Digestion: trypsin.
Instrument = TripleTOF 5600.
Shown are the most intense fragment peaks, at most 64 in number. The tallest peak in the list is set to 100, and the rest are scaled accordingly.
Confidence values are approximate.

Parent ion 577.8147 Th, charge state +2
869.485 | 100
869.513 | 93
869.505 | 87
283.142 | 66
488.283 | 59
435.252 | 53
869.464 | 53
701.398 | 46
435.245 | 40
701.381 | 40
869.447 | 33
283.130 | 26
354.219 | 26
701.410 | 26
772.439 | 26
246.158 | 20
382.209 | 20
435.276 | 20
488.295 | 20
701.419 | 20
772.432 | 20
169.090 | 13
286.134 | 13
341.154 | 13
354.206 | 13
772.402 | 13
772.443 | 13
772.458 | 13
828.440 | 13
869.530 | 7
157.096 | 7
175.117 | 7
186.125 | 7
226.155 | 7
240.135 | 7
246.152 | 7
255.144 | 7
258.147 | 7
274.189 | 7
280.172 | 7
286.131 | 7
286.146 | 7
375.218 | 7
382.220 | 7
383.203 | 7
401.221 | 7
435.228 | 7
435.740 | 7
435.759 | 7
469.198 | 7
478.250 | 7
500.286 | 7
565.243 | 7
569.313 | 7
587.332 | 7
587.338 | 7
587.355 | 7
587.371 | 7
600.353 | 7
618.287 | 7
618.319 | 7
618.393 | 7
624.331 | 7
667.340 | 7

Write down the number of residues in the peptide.
A total of 11 residues.

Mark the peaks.
175.12 y1 +R; 246.16 y2 +A; 488.28 y4 +IE; 587.36 y5 +V; 701.40 y6 +N; 772.43 y7 +A; 869.49 y8 +P; 435.25 y8++; 667.34 b7; 258.15 a3; 283.14 internal PAN; 382.21 internal VPAN

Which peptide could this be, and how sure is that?
ADVPANVIEAR, probability 0.99

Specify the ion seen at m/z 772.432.
m/z 772.432 is assigned as y7, that is, the last 7 residues (ANVIEAR), charge 1+.

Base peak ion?
The peak at m/z 869.485 belongs to y8, i.e. the last 8 residues (PANVIEAR), charge 1+.

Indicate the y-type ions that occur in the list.
y1, y2, y4, y5, y6, y7 and y8.